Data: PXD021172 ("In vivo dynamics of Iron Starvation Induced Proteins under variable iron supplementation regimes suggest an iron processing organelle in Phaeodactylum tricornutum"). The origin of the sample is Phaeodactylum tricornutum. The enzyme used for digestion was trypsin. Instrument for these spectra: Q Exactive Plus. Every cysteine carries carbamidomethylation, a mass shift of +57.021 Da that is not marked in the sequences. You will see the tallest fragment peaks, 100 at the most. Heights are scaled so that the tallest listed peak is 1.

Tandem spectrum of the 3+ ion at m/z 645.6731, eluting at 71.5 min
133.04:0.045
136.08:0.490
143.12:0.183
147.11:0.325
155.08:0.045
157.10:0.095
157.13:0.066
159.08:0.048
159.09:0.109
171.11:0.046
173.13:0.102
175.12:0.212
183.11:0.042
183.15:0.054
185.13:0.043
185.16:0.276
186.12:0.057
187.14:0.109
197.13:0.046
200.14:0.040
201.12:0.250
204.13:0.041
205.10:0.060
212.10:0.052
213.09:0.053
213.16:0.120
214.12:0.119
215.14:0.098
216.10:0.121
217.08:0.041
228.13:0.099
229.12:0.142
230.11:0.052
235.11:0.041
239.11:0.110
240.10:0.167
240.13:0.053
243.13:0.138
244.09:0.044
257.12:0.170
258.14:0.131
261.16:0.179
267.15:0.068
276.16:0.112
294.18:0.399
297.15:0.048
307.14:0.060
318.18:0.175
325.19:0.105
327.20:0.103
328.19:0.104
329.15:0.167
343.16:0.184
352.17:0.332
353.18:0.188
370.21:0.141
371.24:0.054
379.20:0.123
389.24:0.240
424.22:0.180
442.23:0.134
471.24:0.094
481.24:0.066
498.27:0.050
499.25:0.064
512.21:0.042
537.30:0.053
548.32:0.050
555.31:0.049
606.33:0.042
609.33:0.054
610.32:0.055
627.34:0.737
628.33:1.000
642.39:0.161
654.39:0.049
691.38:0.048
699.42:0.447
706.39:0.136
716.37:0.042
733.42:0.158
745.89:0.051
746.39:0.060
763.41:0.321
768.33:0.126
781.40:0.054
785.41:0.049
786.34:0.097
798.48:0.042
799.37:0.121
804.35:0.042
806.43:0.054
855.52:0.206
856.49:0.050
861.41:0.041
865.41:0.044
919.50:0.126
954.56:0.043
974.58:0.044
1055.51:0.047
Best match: QDVWTSSIVGVGGTILM[+15.9949]R - 90%
PTMs: oxidation on M17
Molecular formula: C84H139N23O27S
Precursor mass error: +2.2 ppm
Intensity explained: 19%
Bonds covered: 9 of 17
Stretches of unproven order: Q1-D2, W4-S7, I8-V9, G10-V11, I15-M17
Explained peaks: 159.09 [immonium W], 175.12 [y1+], 216.10 [a2+], 244.09 [b2+], 325.19 [y5++], 343.16 [b3+], 371.24 [y3-CH4SO+], 512.21 [b4-NH3+], 548.32 [y4+], 642.39 [y6-CH4SO+], 699.42 [y7-CH4SO+], 706.39 [y6+], 746.39 [y7-NH3+], 763.41 [y7+], 786.34 [b7-H2O+], 798.48 [y8-CH4SO+], 804.35 [b7+], 919.50 [y9+], 1055.51 [b10-H2O+]